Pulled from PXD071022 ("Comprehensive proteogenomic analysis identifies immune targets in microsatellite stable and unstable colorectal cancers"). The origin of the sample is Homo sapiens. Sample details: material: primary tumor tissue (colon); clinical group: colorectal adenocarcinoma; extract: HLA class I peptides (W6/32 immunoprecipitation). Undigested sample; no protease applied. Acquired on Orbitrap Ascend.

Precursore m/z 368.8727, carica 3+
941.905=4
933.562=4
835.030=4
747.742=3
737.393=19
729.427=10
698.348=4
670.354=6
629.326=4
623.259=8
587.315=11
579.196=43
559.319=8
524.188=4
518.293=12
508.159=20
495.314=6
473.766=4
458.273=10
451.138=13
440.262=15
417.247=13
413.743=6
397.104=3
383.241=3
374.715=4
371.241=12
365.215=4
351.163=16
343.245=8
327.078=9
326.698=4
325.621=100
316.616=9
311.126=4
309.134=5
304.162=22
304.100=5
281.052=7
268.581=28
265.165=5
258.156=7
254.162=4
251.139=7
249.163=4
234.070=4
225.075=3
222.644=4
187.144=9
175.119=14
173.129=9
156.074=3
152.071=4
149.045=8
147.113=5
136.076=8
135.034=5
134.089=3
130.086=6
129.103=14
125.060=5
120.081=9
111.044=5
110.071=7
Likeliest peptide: RTISETIER
Match probability: 99%
Monoisotopic mass: 1103.5935 Da | Intensity explained: 24% | From protein: Threonine--tRNA ligase 1, cytoplasmic (TARS1, P26639)
Marked peaks:
941.905=4 [n/a]
933.562=4 [n/a]
835.030=4 [n/a]
747.742=3 [n/a]
737.393=19 [n/a]
729.427=10 [n/a]
698.348=4 [n/a]
670.354=6 [b6-H2O+]
629.326=4 [y5-H2O+]
623.259=8 [n/a]
587.315=11 [b5+]
579.196=43 [n/a]
559.319=8 [a5+]
524.188=4 [n/a]
518.293=12 [y4+]
508.159=20 [n/a]
495.314=6 [n/a]
473.766=4 [n/a]
458.273=10 [b4+]
451.138=13 [n/a]
440.262=15 [b4-H2O+]
417.247=13 [y3+]
413.743=6 [n/a]
397.104=3 [n/a]
383.241=3 [n/a]
374.715=4 [n/a]
371.241=12 [b3+]
365.215=4 [n/a]
351.163=16 [n/a]
343.245=8 [a3+]
327.078=9 [n/a]
326.698=4 [n/a]
325.621=100 [n/a]
316.616=9 [n/a]
311.126=4 [n/a]
309.134=5 [n/a]
304.162=22 [y2+]
304.100=5 [n/a]
281.052=7 [n/a]
268.581=28 [n/a]
265.165=5 [n/a]
258.156=7 [b2+]
254.162=4 [n/a]
251.139=7 [y4-NH3++]
249.163=4 [n/a]
234.070=4 [n/a]
225.075=3 [n/a]
222.644=4 [n/a]
187.144=9 [n/a]
175.119=14 [y1+]
173.129=9 [n/a]
156.074=3 [n/a]
152.071=4 [n/a]
149.045=8 [n/a]
147.113=5 [n/a]
136.076=8 [n/a]
135.034=5 [n/a]
134.089=3 [n/a]
130.086=6 [n/a]
129.103=14 [n/a]
125.060=5 [n/a]
120.081=9 [n/a]
111.044=5 [n/a]
110.071=7 [n/a]